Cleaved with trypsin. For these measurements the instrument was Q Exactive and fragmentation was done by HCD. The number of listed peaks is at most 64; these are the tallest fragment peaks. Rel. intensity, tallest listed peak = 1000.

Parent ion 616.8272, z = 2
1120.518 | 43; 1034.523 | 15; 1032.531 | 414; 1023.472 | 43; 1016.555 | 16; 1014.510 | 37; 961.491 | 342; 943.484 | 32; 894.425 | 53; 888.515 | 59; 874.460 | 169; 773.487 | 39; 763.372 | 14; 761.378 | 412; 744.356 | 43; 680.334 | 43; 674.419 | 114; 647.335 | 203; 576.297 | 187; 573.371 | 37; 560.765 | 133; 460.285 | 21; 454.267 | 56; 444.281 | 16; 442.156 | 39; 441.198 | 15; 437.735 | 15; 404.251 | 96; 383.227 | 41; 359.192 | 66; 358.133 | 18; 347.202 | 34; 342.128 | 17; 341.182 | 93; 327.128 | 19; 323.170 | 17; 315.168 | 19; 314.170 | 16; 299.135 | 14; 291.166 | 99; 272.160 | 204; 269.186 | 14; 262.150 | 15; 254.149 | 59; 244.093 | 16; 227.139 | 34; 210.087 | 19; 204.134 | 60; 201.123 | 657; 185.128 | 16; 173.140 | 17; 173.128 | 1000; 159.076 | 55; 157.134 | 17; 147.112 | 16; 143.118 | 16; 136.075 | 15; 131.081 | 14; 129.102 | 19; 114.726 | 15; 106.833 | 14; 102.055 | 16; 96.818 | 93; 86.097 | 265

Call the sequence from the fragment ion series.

Precursor: m/z 616.8272; charge: 2+; neutral mass: 1231.640 Da.

From a start of water plus a proton (19.018), the y ions read from the C-terminal end:
y1 147.112: +128.094 = K
y2 204.134: +57.022 = G
y3 291.166: +87.032 = S
y4 404.251: +113.085 = L/I
y6 576.297: +172.046 = possibly D + G (order not shown)
y7 647.335: +71.038 = A
y8 761.378: +114.043 = N
y9 874.460: +113.082 = L/I
y10 961.491: +87.031 = S
y11 1032.531: +71.040 = A
Remainder from the last y ion to MH+: 200.12 = possibly L/I + S, or T + V (order not shown)

Reading the b ions from the N-terminus, with a proton (1.007) as the start:
b2 201.123: +200.116 = possibly L/I + S, or T + V (order not shown)
b3 272.160: +71.037 = A
b4 359.192: +87.032 = S

Reading, N- to C-terminus: (200.116 Da)ASLNA(172.046 Da)LSGK (unresolved stretches are given as masses). L is written for L/I.

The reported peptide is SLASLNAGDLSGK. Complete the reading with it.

Gap 200.116 -> SL (200.116)
Gap 172.046 -> GD (172.048)
Its calculated mass is 1231.641 Da, and the precursor gives 1231.640.

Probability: 0.99
Peak identities: 147.112 = y1 +K, 204.134 = y2 +G, 291.166 = y3 +S, 404.251 = y4 +L, 576.297 = y6 +GD, 647.335 = y7 +A, 761.378 = y8 +N, 874.460 = y9 +L, 437.735 = y9++, 961.491 = y10 +S, 1032.531 = y11 +A, 201.123 = b2 +SL, 272.160 = b3 +A, 359.192 = b4 +S, 129.102 = y1-H2O, 315.168 = y7-H2O++, 744.356 = y8-NH3, 943.484 = y10-H2O, 254.149 = b3-H2O, 341.182 = b4-H2O, 454.267 = b5-H2O, 173.128 = a2, 131.081 = int AS-CO, 157.134 = int LA-CO, 159.076 = int AS, 185.128 = int LA, 244.093 = int AGD, 358.133 = int NAGD, 86.097 = L/I immonium